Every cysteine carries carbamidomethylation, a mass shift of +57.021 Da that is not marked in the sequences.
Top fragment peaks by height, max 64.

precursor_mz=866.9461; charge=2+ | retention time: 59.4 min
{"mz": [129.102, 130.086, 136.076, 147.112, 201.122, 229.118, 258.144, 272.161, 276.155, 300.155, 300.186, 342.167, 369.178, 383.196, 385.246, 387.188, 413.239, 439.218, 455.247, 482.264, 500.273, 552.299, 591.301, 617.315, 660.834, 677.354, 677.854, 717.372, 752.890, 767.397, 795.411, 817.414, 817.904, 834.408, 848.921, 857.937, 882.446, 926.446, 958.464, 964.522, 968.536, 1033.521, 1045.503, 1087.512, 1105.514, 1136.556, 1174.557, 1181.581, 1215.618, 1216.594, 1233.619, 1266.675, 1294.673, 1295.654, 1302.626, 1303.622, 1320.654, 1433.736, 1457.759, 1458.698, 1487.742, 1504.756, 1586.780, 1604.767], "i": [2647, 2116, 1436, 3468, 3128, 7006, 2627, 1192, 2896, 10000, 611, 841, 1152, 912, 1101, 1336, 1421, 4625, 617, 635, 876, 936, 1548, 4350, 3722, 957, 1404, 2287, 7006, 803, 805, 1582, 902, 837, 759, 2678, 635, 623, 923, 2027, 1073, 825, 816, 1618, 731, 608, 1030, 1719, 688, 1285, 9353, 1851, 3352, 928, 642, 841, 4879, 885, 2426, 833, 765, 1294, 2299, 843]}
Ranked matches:
  VEALSPGDRQQIYEK: 99%
PTMs: none | Molecular formula: C75H121N21O26 | Theoretical neutral mass: 1731.8792 Da | Error: -0.9 ppm | Protein: Presequence protease, mitochondrial (PITRM1, Q5JRX3) | Protein positions: 526-540 | Neutral mass: 1731.878 Da | Order not fixed by the main ion series: G7-D8, R9-Q11
Peak annotations: 147.112 y1 | 276.155 y2 | 439.218 y3 | 552.299 y4 | 964.522 y7 | 1136.556 y9 | 1233.619 y10 | 617.315 y10++ | 1320.654 y11 | 660.834 y11++ | 1433.736 y12 | 717.372 y12++ | 752.890 y13++ | 817.414 y14++ | 229.118 b2 | 300.155 b3 | 413.239 b4 | 500.273 b5 | 1181.581 b11 | 591.301 b11++ | 1294.673 b12 | 1586.780 b14 | 129.102 y1-H2O | 130.086 y1-NH3 | 258.144 y2-H2O | 1215.618 y10-H2O | 1216.594 y10-NH3 | 1303.622 y11-NH3 | 1487.742 y13-NH3 | 482.264 b5-H2O | 201.122 a2 | 272.161 a3 | 385.246 a4 | 1266.675 a12 | 857.937 precursor-H2O++ | 136.076 Imm-Y

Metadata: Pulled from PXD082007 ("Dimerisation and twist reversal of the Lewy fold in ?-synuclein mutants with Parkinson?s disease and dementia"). The material is from Homo sapiens. The sample: material: brain; extract: sarkosyl-insoluble fraction; method: label-free LC-MS/MS, Q Exactive Plus. The proteins were cleaved with trypsin. How were the ions fragmented? By HCD.